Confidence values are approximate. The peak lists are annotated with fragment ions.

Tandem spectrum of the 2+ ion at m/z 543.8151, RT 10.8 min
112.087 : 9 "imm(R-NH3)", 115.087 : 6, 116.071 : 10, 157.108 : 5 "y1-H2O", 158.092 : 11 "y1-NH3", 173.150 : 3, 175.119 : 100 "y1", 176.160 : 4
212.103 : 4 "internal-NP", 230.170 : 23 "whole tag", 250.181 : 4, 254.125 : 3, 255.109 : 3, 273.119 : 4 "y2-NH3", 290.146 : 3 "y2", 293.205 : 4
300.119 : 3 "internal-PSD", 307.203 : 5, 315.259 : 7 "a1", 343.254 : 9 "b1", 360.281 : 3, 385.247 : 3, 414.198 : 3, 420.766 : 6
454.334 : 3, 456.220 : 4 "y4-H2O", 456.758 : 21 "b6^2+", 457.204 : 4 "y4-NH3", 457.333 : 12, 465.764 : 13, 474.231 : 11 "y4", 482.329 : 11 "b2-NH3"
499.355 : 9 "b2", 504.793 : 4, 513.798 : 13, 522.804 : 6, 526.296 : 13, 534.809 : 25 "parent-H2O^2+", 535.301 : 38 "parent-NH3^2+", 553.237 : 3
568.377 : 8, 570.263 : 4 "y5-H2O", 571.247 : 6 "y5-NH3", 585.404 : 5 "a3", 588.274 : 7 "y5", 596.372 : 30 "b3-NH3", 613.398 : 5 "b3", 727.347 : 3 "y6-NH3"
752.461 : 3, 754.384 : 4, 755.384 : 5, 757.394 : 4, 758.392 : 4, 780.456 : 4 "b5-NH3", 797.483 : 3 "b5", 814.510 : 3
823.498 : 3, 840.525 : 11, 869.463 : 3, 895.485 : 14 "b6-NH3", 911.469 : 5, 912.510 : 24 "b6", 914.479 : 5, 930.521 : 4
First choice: [TMT6plex]-LRNPSDR (95%)
Theoretical neutral mass: 1085.6144 Da
Precursor mass error: +1.1 ppm
Intensity explained: 68%
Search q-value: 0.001

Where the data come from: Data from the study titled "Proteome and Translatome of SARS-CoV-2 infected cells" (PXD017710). The sample was prepared from Homo sapiens. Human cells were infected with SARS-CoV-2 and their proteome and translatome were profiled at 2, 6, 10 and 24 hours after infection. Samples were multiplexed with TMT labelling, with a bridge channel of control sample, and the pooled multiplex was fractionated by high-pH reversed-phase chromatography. Sample conditions: run type: fraction series; material: cells; fraction: 4. Protease for the digest: trypsin. Instrument used: Q Exactive HF. Fragmentation used: HCD.